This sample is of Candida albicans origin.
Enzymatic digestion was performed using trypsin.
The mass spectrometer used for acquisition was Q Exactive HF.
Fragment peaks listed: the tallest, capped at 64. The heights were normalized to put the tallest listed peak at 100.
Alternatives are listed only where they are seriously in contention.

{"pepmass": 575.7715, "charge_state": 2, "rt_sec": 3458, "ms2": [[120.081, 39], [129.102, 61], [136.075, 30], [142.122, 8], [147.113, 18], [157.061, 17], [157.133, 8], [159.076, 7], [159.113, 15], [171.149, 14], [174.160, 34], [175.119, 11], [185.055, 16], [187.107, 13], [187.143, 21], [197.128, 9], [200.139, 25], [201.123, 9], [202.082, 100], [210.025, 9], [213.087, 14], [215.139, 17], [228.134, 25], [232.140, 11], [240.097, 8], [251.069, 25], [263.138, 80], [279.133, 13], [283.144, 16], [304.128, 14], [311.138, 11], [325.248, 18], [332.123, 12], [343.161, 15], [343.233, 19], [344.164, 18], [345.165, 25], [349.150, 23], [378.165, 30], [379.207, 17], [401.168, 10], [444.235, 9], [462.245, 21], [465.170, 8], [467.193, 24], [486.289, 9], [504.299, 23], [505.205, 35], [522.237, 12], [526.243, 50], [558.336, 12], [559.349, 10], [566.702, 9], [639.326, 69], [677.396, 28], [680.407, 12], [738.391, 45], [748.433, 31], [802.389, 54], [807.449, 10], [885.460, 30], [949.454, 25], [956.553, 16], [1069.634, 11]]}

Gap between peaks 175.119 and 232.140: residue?
The step is 57.021; glycine (G) has residue mass 57.021 and matches it.

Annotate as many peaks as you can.
175.119 is y1+, 232.140 is y2+, 379.207 is y3+, 526.243 is y4+, 639.326 is y5+, 802.389 is y6+, 949.454 is y7+, 202.082 is b2+, 349.150 is b3+, 462.245 is y4-CH4SO+, 738.391 is y6-CH4SO+, 885.460 is y7-CH4SO+, 185.055 is b2-NH3+, 332.123 is b3-NH3+, 120.081 is immonium F, 136.075 is immonium Y

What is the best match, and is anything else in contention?
SNFYIM[Oxidation]FGR, probability 0.99
Likely interfering peptide: ITSVEQIYLHSLPVK [z=3] - 147.113 is y1+, 215.139 is b2+, 343.233 is y3+, 680.407 is y6+, 956.553 is y8+, 1069.634 is y9+